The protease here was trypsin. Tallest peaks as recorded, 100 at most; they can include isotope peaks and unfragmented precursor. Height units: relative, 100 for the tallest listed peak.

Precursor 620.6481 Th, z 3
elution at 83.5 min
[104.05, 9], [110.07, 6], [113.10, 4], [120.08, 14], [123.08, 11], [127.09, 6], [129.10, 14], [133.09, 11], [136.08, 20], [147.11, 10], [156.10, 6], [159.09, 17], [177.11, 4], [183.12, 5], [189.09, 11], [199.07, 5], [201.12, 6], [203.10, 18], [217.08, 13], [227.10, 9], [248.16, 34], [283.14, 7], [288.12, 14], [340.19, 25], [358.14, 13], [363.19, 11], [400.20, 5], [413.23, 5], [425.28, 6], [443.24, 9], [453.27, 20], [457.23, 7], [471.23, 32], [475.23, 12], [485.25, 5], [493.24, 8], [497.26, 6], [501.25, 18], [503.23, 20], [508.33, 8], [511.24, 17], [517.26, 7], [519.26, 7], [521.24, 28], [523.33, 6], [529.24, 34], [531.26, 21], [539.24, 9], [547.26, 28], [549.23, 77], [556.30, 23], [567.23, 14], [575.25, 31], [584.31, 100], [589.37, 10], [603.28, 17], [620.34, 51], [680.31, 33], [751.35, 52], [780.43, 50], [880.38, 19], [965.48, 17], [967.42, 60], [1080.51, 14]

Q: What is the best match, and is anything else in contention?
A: MPELIPVLSEAMWDTK (prob. 99%)

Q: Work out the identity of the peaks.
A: 584.31 is b5, 967.42 is y8, 751.35 is y6, 780.43 is b7, 248.16 is y2, 680.31 is y5, 471.23 is b4, 340.19 is internal-PEL, 531.26 is y4-H2O, 453.27 is internal-PELI, 880.38 is y7, 159.09 is W immonium, 288.12 is internal-SEA, 129.10 is y1-H2O, 1080.51 is y9, 358.14 is b3, 217.08 is internal-SE, 363.19 is y3, 189.09 is internal-SE-CO, 147.11 is y1, 104.05 is M immonium, 443.24 is a4, 227.10 is internal-PE, 201.12 is internal-LS, 199.07 is internal-SE-H2O

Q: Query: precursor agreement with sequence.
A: The error is +0.8 ppm relative to the theoretical m/z of 620.6476.

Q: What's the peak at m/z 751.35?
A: The peak at m/z 751.35 is the ion y6, which here means the last 6 residues (AMWDTK), charge 1+.

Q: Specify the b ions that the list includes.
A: b3, b4, b5 and b7.